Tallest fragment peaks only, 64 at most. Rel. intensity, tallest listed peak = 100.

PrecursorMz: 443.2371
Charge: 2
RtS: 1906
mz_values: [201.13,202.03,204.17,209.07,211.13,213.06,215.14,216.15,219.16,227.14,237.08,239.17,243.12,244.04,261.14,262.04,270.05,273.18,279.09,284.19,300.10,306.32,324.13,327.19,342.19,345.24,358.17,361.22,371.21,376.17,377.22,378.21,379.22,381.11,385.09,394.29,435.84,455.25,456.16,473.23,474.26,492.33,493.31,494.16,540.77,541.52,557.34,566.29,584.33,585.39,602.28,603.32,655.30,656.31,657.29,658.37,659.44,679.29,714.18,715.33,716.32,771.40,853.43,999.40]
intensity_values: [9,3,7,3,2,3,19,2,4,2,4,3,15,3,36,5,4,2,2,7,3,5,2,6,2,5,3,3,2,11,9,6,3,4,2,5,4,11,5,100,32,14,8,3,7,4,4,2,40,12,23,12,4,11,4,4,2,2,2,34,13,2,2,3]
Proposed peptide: GLIEPDGGK
Probability correct: 99%
PTMs: none
Cleavages seen: 6 of 8
Observed mass: 884.460 Da
Interpreted peaks:
204.17,y2
261.14,y3
376.17,y4
473.23,y5
237.08,y5++
602.28,y6
715.33,y7
284.19,b3
243.12,y3-H2O
455.25,y5-H2O
492.33,b5-H2O
474.26,y5 13C
603.32,y6 13C
716.32,y7 13C

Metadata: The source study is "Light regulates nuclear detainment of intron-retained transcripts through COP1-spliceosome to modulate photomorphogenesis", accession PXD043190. Sampled organism(s): Arabidopsis thaliana. Sample details: genotype: DCS5 overexpression (YFP tag); treatment: immunoprecipitation bait DCS5 (YFP tag). The digest was prepared with trypsin. For these measurements the instrument was Orbitrap Fusion and fragmentation was done by HCD. Fragment tolerance: 0.5 m/z.